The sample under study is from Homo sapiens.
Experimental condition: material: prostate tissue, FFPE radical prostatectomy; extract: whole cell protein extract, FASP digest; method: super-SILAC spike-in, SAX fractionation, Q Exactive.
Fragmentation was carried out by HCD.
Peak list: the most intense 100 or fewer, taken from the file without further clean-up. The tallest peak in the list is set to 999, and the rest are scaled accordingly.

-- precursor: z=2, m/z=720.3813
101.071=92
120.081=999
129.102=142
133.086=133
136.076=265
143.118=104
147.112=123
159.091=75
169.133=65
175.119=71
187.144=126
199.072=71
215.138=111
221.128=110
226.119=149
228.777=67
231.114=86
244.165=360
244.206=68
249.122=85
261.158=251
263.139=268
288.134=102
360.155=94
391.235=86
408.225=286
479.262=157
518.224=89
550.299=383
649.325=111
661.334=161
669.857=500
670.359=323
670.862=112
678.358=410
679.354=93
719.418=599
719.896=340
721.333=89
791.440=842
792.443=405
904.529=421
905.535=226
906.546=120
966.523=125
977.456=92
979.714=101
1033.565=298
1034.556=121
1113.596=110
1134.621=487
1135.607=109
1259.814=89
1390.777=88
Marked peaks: y1 +K = 147.11 | y3 +GG = 261.16 | y4 +F = 408.23 | y5 +A = 479.26 | y6 +A = 550.30 | y7 +Q = 678.36 | y8 +L = 791.44 | y9 +L = 904.53 | y10 +E = 1033.57 | y11 +T = 1134.62 | b6 = 649.33 | y1-H2O = 129.10 | y7-NH3 = 661.33 | b3-H2O = 288.13 | b5-H2O = 518.22 | int(FT-CO) = 221.13 | int(FT-H2O) = 231.11 | int(FT) = 249.12 | immonium Q = 101.07 | immonium F = 120.08 | y8 M+1 = 792.44 | y9 M+1 = 905.54 | y9 M+2 = 906.55
Top candidate: ASFTELLQAAFGGK, probability 99%
Elemental formula: C66H102N16O20
Monoisotopic mass: 1438.7456 Da
Precursor error: +1.7 ppm
Matched intensity: 56%
Protein: Glycine N-methyltransferase (GNMT, Q14749)
Residues: 251-264
Order taken from the database: A1-F3